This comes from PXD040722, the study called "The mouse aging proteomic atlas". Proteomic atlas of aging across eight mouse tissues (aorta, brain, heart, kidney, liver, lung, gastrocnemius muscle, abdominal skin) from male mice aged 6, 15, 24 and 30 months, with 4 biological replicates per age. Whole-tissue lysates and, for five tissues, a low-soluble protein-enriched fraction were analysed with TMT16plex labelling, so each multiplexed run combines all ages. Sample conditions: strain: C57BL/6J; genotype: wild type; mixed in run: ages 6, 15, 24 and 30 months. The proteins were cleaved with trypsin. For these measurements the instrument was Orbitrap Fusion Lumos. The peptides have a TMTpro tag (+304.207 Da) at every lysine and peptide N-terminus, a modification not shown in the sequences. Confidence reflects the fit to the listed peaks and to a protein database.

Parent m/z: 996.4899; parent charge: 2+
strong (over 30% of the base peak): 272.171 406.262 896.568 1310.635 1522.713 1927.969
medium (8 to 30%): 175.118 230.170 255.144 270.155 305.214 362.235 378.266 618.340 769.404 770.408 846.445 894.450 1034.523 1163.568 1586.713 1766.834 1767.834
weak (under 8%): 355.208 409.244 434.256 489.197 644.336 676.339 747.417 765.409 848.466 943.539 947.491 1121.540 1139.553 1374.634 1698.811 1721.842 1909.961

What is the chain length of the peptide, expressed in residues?
Length: 15 residues.

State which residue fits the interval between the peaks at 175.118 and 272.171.
The residue mass of proline (P) is 97.053, which matches the gap of 97.053.

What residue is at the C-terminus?
The residue is arginine (R).

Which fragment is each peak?
175.118 y1
272.171 y2
1374.634 y12
1586.713 y14
406.262 b1
618.340 b3
765.409 b4
894.450 b5
1139.553 b8
255.144 y2-NH3
355.208 y3-CH4SO
676.339 y6-CH4SO
846.445 y8-CH4SO
947.491 y9-CH4SO
1034.523 y10-CH4SO
1163.568 y11-CH4SO
1310.635 y12-CH4SO
1522.713 y14-CH4SO
1121.540 b8-H2O
378.266 a1
489.197 int PDFE
305.214 tag ion

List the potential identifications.
TPDFESTGLYSAM(ox)PR 99%

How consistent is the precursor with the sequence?
Compared with the calculated m/z (996.4888), the error amounts to +1.1 ppm.

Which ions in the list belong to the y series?
y1, y2, y12 and y14.

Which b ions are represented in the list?
b1, b3, b4, b5 and b8.